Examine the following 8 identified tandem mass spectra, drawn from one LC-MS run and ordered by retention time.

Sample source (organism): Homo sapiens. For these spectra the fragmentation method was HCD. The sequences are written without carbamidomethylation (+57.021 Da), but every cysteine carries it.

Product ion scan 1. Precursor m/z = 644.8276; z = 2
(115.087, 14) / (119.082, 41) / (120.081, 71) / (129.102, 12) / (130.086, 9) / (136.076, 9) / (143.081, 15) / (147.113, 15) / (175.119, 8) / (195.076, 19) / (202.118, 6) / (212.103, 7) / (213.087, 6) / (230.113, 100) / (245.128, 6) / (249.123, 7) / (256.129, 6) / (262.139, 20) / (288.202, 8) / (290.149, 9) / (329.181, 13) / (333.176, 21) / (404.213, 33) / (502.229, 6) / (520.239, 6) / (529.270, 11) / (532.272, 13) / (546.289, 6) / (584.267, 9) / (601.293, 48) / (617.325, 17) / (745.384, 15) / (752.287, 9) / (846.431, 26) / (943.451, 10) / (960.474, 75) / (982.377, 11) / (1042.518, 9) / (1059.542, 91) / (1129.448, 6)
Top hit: TQVNTQAEQ[Deamidated]LR [firm]
Marked peaks:
230.11,b2
1059.54,y9
960.47,y8
846.43,y7
617.33,y5
745.38,y6
329.18,b3
943.45,y8-NH3
1042.52,y9-NH3
288.20,y2
175.12,y1
212.10,b2-H2O
202.12,a2
213.09,b2-NH3
546.29,y4

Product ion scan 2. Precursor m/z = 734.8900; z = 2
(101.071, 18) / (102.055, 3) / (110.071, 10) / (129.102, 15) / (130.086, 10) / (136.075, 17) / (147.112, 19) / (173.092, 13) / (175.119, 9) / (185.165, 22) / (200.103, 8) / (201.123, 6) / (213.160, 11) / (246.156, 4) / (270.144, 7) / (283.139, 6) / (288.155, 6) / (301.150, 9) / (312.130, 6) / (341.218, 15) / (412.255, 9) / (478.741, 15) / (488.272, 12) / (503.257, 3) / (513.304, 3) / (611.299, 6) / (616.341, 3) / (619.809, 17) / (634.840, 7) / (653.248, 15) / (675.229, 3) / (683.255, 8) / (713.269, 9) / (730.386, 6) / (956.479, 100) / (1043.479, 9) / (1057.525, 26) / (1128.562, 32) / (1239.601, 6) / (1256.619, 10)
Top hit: LVQATPENLQEAR [firm]
Marked peaks:
956.48,y8
1128.56,y10
1057.53,y9
185.17,a2
101.07,Q immonium
619.81,y11-H2O²⁺
341.22,b3
478.74,y8²⁺
173.09,int(AT)
213.16,b2
1256.62,y11
301.15,int(QAT)
175.12,y1
412.26,b4
200.10,int(QA)
270.14,int(ATP)
283.14,int(QAT-H2O)
1239.60,y11-NH3
730.39,y6
246.16,y2
616.34,y5
503.26,y4
513.30,b5
102.06,E immonium

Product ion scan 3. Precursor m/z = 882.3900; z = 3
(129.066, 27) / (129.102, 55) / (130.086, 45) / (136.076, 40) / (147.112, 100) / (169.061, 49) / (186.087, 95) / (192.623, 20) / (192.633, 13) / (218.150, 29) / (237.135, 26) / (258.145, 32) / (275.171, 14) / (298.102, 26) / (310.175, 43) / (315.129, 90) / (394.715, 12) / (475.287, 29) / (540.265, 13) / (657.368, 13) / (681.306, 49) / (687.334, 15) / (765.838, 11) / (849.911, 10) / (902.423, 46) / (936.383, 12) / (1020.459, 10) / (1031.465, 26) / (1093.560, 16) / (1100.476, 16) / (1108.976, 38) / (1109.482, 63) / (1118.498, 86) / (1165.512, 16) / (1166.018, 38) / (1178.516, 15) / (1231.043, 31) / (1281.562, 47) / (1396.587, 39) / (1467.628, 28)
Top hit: SFIDKGQELCADYSENTFTEYK [good]
Marked peaks:
147.11,y1
315.13,int(GQE)
1118.50,y9
129.10,y1-H2O
1281.56,y10
902.42,y7
130.09,y1-NH3
310.18,y2
136.08,Y immonium
1396.59,y11
1467.63,y12
1031.47,y8
687.33,y5
540.27,y4

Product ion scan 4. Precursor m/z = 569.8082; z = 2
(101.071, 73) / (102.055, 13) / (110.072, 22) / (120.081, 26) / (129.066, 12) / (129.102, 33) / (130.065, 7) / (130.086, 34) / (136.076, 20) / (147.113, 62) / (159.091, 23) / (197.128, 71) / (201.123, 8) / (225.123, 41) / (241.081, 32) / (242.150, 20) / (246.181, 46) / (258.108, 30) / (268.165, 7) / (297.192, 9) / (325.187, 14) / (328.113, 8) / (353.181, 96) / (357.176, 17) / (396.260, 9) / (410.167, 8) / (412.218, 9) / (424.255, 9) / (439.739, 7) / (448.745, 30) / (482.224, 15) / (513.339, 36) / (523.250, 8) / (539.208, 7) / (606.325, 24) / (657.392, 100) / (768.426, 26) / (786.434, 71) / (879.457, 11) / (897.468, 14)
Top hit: [Gln->pyro-Glu]-QLQESGPGLVK [firm]
Marked peaks:
657.39,y7
353.18,b3
101.07,Q immonium
786.43,y8
197.13,a2
147.11,y1
246.18,y2
225.12,b2
513.34,y5
130.09,y1-NH3
129.10,y1-H2O
258.11,int(QE)
448.75,y9-H2O²⁺
768.43,y8-H2O
242.15,int(LQ)
482.22,b4
897.47,y9-NH3
325.19,a3
102.06,E immonium
268.17,int(PGL)

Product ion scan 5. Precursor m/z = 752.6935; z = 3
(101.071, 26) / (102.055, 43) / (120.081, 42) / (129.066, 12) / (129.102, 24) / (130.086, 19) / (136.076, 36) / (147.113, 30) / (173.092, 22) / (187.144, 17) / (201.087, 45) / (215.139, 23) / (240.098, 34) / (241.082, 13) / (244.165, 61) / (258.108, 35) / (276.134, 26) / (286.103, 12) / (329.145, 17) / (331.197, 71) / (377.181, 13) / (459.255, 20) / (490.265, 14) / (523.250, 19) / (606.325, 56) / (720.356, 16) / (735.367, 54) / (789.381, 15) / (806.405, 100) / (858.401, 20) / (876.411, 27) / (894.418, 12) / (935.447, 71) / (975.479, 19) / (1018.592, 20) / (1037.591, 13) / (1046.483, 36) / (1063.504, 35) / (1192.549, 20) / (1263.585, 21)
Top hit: ITFQTESSVAEQEAEFQSPK [firm]
Marked peaks:
806.41,y7
935.45,y8
331.20,y3
244.17,y2
606.33,y5
735.37,y6
201.09,int(AE)
102.06,E immonium
120.08,F immonium
1046.48,y9-NH3
258.11,int(EQ)
1063.50,y9
240.10,int(EQ-H2O)
147.11,y1
876.41,b8-H2O
276.13,int(FQ)
101.07,Q immonium
129.10,y1-H2O
215.14,b2
173.09,int(AE-CO)
1263.59,y11
459.26,y4
1192.55,y10
523.25,y9-H2O²⁺
975.48,b9-H2O
130.09,y1-NH3
187.14,a2
329.15,int(AEQ)
720.36,b6
789.38,b7-H2O
490.27,b4
377.18,int(TFQ)
894.42,b8

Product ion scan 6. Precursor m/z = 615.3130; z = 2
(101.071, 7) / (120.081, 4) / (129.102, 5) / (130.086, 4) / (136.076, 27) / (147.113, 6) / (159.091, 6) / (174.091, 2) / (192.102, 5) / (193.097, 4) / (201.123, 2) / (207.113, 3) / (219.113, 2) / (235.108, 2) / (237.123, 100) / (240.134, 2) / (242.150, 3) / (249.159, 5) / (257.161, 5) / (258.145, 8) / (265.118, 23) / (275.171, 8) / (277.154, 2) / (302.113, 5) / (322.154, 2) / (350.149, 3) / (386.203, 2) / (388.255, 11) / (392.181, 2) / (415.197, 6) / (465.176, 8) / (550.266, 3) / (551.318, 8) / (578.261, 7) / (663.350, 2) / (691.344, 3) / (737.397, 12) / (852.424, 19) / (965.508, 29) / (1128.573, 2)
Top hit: TYLDWYLQK [firm]
Marked peaks:
237.12,a2
965.51,y7
136.08,Y immonium
265.12,b2
852.42,y6
737.40,y5
388.26,y3
275.17,y2
258.15,y2-NH3
551.32,y4
465.18,int(DWY)
578.26,int(YLDW)
101.07,Q immonium
147.11,y1
415.20,int(LDW)
159.09,W immonium
302.11,int(DW)
129.10,y1-H2O
249.16,int(YL-CO)
257.16,y2-H2O
130.09,y1-NH3
242.15,int(LQ)
350.15,int(WY)
277.15,int(YL)
1128.57,y8
322.15,int(WY-CO)
392.18,int(YLD)

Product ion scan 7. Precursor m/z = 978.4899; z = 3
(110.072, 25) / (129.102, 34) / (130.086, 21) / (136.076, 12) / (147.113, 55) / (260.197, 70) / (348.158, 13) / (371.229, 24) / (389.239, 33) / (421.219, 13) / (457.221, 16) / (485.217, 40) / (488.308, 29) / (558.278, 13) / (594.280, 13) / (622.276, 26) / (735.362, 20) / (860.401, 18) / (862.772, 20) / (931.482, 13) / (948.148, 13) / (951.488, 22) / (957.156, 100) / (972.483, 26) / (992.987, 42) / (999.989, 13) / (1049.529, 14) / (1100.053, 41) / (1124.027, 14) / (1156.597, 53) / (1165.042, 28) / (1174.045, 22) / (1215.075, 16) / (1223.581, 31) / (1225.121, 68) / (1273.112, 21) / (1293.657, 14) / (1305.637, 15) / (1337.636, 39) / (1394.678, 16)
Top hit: M[Oxidation]SLHHLTIPYFRDEELSCTVVELK [firm]
Marked peaks:
957.16,parent-CH4SO³⁺
260.20,y2
1225.12,y20²⁺
147.11,y1
1156.60,y19²⁺
992.99,y16²⁺
1100.05,y18²⁺
485.22,b4
1337.64,b22²⁺
129.10,y1-H2O
389.24,y3
1223.58,b20²⁺
488.31,y4
1165.04,b19-H2O²⁺
972.48,parent-H2O³⁺
622.28,b5
110.07,H immonium
371.23,y3-H2O
1174.05,b19²⁺
130.09,y1-NH3
1273.11,b21²⁺
862.77,y21³⁺
735.36,b6
1215.08,b20-NH3²⁺
457.22,a4
1049.53,y17²⁺
1293.66,y21²⁺
558.28,b5-CH4SO
999.99,b16²⁺
594.28,a5
348.16,b3
931.48,b8-H2O
421.22,b4-CH4SO
136.08,Y immonium

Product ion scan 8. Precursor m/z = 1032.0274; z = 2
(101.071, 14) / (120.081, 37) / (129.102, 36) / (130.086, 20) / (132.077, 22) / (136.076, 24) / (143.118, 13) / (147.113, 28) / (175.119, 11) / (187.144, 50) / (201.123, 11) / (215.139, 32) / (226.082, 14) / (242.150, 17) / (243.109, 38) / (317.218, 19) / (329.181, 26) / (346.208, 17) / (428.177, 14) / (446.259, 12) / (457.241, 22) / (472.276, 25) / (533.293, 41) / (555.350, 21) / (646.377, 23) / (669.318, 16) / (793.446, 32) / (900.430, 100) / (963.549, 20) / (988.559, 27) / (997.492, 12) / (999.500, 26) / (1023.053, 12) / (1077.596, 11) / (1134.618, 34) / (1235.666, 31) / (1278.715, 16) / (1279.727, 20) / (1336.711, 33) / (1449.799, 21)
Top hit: [Acetyl]-DSQLQLTTGNGLFLSEGLK [good]
Marked peaks:
533.29,y5
120.08,F immonium
129.10,y1-H2O
1134.62,y11
1336.71,y13
793.45,y7
1235.67,y12
147.11,y1
329.18,int(SQL)
646.38,y6
457.24,int(SQLQ)
1449.80,y14
963.55,y9
130.09,y1-NH3
317.22,y3
101.07,Q immonium
446.26,y4
1077.60,y10